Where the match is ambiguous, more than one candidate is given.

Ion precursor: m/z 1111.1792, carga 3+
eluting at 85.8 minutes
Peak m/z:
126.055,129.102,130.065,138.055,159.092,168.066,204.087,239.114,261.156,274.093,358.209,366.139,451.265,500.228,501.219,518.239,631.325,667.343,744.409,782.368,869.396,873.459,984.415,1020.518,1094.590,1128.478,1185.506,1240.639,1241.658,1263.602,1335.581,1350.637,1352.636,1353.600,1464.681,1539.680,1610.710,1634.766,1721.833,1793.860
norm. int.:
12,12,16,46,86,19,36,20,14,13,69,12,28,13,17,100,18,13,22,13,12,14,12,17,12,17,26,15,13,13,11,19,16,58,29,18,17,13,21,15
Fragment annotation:
- 518.24: y4
- 159.09: imm(W)
- 358.21: y3
- 1353.60: b14
- 1464.68: y12
- 451.27: b4
- 1185.51: b12
- 744.41: y6
- 1721.83: y15
- 239.11: b2
- 1350.64: y11
- 1539.68: b15
- 631.33: y5
- 501.22: y4-NH3
- 1020.52: y8
- 1128.48: b11
- 1610.71: b16
- 261.16: y2
- 873.46: y7
- 782.37: b7
- 500.23: y4-H2O
- 1263.60: y10
- 1634.77: y14
- 667.34: b6
- 129.10: y1-H2O
- 984.42: b9
- 869.40: b8
- 1335.58: b14-H2O
Suggested sequence: HTIVSEN[Deamidated]SDGSGPAWASGLNSNEFELIC[Carbamidomethyl]PNK - 0.98
PTMs: deamidation on N7 and carbamidomethylation on C28
Molecular formula: C142H215N39O52S
Calculated monoisotopic mass: 3330.5099 Da
Matched intensity: 76%
Cleavages seen: 22 of 30
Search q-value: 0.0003
Measured neutral mass: 3330.516 Da
Order taken from the database: H1-T2, I3-V4, S5-E6, G10-S11, P13-A14, G18-L19, N22-E23, N30-K31

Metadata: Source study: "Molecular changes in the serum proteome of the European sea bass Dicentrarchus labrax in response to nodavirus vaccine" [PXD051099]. Sample from Dicentrarchus labrax. The sample was digested using trypsin. Acquisition was done on Orbitrap Exploris 480.